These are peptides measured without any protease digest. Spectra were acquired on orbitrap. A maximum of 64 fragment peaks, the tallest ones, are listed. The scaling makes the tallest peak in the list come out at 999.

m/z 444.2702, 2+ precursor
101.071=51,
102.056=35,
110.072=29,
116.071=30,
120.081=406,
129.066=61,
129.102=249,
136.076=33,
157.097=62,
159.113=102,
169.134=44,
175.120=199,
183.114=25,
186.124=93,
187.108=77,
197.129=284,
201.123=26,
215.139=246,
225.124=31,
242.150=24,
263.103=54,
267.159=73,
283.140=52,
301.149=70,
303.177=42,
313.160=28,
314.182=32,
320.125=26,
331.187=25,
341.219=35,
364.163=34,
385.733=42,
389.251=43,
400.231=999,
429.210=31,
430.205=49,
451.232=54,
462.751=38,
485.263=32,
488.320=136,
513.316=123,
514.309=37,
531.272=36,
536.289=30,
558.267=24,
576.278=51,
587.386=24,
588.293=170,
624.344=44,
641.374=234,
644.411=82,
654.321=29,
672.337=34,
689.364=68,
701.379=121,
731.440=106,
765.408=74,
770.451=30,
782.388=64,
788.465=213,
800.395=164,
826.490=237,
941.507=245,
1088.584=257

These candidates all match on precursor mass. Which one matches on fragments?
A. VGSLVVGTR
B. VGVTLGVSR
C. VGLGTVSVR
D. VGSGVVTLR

The peptide is VGSGVVTLR (D). Count of matched b and y ions: 5 for A, 4 for B, 4 for C and 9 for D.

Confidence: 0.99
Peak annotations: 129.102 (a2), 157.097 (b2), 175.120 (y1), 283.140 (b4-H2O), 301.149 (b4), 385.733 (y8-H2O++), 389.251 (y3), 488.320 (y4), 587.386 (y5), 644.411 (y6), 731.440 (y7), 770.451 (y8-H2O), 788.465 (y8)
Likely also present: EIFDGKQIPQR, charge 3, m/z 444.24; its peaks: 303.177 (y2), 400.231 (y3), 513.316 (y4), 641.374 (y5), 826.490 (y7), 1088.584 (y9)